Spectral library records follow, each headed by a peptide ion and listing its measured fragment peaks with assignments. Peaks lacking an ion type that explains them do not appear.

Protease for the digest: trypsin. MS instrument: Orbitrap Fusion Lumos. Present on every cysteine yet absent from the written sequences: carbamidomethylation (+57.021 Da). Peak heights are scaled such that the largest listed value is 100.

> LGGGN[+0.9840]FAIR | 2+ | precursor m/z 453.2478
112.087 2 imm. R-NH3
120.081 58 imm. F
143.118 10 a2
158.093 4 y1-NH3
171.113 14 b2
172.072 34 internal-GGG
175.120 40 y1
228.135 2 b3
271.179 3 y2-NH3
287.101 2 internal-GGGN[+0.9840]
288.205 4 y2
342.213 3 y3-NH3
359.242 8 y3
489.285 3 y4-NH3
506.311 24 y4
621.337 3 y5
678.361 7 y6
735.383 33 y7
775.377 4 y8-NH3
792.405 100 y8
Estimated probability: 99%